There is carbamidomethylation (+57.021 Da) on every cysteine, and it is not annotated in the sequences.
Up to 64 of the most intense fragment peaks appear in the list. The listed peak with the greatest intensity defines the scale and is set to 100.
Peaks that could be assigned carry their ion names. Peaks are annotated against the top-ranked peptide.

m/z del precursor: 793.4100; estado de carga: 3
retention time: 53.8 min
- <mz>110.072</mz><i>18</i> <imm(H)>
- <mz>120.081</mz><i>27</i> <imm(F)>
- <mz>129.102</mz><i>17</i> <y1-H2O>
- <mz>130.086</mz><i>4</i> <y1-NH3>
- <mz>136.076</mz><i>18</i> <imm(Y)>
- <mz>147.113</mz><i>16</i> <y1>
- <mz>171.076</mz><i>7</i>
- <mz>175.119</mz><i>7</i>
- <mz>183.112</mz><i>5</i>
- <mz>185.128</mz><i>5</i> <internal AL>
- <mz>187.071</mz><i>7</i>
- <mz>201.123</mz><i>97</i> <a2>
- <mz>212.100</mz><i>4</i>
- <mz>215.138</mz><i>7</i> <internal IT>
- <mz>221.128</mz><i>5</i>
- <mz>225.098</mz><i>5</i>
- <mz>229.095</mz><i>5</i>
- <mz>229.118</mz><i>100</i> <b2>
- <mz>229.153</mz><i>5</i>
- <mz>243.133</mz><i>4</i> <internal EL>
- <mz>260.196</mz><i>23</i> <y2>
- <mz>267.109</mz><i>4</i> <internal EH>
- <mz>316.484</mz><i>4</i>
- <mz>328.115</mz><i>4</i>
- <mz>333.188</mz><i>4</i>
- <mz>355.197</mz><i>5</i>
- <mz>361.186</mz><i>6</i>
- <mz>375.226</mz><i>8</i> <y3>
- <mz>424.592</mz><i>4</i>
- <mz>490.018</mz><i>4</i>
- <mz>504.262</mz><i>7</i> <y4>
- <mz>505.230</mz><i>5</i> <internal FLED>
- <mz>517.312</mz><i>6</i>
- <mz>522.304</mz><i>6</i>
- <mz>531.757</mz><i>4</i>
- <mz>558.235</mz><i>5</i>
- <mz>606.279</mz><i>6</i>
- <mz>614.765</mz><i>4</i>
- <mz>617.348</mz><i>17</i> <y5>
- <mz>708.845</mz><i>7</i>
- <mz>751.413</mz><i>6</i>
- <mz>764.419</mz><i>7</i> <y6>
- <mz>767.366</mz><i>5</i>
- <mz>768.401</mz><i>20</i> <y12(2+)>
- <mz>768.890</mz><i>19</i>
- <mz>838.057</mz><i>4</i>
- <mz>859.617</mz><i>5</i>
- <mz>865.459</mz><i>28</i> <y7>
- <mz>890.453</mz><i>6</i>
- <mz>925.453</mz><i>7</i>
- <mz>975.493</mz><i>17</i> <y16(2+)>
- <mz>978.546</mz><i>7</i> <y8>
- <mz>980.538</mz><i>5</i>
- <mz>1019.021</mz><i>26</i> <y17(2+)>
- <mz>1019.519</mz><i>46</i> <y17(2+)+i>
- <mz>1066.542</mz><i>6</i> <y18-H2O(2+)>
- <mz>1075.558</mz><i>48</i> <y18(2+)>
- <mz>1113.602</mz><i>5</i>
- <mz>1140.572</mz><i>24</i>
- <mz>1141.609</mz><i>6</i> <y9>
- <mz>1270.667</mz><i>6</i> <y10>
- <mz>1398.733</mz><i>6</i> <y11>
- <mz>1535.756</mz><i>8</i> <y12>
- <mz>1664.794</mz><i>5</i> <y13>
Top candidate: VELSTALEHQEYITFLEDLK - 99%
PTMs: none; Molecular formula: C108H168N24O36; Mass error: +1.2 ppm; Matched intensity: 75%; Backbone bonds with an ion: 16 of 19; Neutral mass: 2377.208 Da; Residues whose order the peaks leave open: V1-E2, T5-L7

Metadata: The sample was obtained from Homo sapiens. Peptides were fragmented with HCD.